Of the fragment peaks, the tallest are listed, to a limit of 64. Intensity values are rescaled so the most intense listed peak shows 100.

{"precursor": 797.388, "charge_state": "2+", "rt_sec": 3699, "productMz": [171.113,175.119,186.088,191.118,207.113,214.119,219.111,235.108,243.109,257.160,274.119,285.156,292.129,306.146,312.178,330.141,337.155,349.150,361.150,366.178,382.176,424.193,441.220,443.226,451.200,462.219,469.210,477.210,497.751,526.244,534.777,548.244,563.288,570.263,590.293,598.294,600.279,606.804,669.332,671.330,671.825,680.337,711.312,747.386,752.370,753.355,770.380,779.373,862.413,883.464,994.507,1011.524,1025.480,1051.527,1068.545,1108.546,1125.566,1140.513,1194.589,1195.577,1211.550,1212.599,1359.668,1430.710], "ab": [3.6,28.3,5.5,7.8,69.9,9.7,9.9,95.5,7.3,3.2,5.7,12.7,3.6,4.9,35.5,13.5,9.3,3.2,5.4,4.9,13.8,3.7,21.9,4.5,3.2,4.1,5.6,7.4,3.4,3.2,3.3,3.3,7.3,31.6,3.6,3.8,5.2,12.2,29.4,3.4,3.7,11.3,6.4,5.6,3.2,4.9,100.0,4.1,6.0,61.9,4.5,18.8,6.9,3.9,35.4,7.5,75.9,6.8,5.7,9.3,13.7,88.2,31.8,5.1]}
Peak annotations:
* 175.119 = y1
* 312.178 = y2
* 441.220 = y3
* 570.263 = y4
* 669.332 = y5
* 770.380 = y6
* 883.464 = y7
* 1011.524 = y8
* 1068.545 = y9
* 534.777 = y9++
* 1125.566 = y10
* 563.288 = y10++
* 1212.599 = y11
* 606.804 = y11++
* 1359.668 = y12
* 680.337 = y12++
* 1430.710 = y13
* 235.108 = b2
* 382.176 = b3
* 469.210 = b4
* 711.312 = b7
* 424.193 = y3-NH3
* 752.370 = y6-H2O
* 753.355 = y6-NH3
* 497.751 = y8-NH3++
* 1051.527 = y9-NH3
* 1108.546 = y10-NH3
* 1194.589 = y11-H2O
* 1195.577 = y11-NH3
* 598.294 = y11-NH3++
* 671.330 = y12-H2O++
* 671.825 = y12-NH3++
* 451.200 = b4-H2O
* 207.113 = a2
* 186.088 = internal-GQ
* 191.118 = internal-AF-CO
* 219.111 = internal-AF
* 243.109 = internal-GGQ
* 274.119 = internal-FSG-H2O
* 292.129 = internal-FSG
* 306.146 = internal-AFS
* 330.141 = internal-SGGQ
* 349.150 = internal-FSGG
Proposed peptide: YAFSGGQITVEEHR (99%)
Modifications: none | Elemental formula: C70H104N20O23 | Calculated monoisotopic mass: 1592.7583 Da | Bond coverage: 13 of 13 | Protein: Tryptophan--tRNA ligase, cytoplasmic (A0A8R1WEP8) | Residues: 307-320 | Species: Bombyx mori | Neutral mass: 1592.761 Da | Order not fixed by the main ion series: none

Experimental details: The biological material was derived from Bombyx mori. Conditions of this sample: material: whole animal; time: egg, freshly laid (white); stage: egg. Proteins were subjected to digestion with trypsin. Instrument and fragmentation method: Orbitrap Exploris 480, HCD.